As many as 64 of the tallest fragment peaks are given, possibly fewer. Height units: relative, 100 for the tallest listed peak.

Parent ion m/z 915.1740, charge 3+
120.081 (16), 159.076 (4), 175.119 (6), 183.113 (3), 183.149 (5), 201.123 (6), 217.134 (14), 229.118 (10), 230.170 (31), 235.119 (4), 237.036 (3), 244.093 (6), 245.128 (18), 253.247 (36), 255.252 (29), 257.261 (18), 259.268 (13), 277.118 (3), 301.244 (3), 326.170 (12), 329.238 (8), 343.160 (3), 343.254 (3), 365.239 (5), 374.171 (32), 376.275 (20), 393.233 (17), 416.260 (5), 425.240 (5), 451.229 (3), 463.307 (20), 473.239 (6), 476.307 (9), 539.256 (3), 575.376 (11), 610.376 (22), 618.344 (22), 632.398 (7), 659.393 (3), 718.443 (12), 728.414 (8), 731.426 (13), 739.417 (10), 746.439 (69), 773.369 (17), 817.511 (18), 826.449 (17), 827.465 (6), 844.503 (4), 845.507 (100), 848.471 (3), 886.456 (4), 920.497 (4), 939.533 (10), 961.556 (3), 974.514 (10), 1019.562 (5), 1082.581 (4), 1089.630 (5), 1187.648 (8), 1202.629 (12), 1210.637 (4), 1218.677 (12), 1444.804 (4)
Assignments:
mz,ion
376.275,y1
463.307,y2
610.376,y3
739.417,y4
826.449,y5
939.533,y6
329.238,b1
476.307,b2
575.376,b3
632.398,b4
746.439,b5
845.507,b6
1089.630,b8
1218.677,b9
301.244,a1
718.443,a5
817.511,a6
159.076,internal SA
183.113,internal SL-H2O
201.123,internal SL
217.134,internal PF-CO
229.118,internal EV
245.128,internal PF
277.118,internal FE
374.171,internal PFE
473.239,internal VPFE
120.081,imm(F)
230.170,whole tag
Possible identities:
- (+229.16)-VFVGNVPFEVSAESLLSEFSK(+229.16) [high]
Modifications: a TMT 6/10/11-plex tag on the N-terminus and a TMT 6/10/11-plex tag on K21
Chemical formula: C122[13C]8H201N25[15N]2O37
Calculated monoisotopic mass: 2742.4886 Da
Precursor mass error: +4.2 ppm
Backbone bonds with an ion: 14 of 20
From protein: UBP1-associated protein 2C (KIW84_073082, A0A9D4ZWU4)
Protein positions: 167-187
Protein's organism: Pisum sativum
Observed mass: 2742.500 Da
Stretches of unproven order: P7-F8, V10-L15

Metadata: Source organism: Lathyrus oleraceus subsp. oleraceus. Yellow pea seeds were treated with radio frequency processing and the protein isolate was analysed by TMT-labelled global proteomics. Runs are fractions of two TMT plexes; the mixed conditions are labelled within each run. The sample: material: seed protein isolate. Digestion: trypsin. Mass spectrometer: Q Exactive.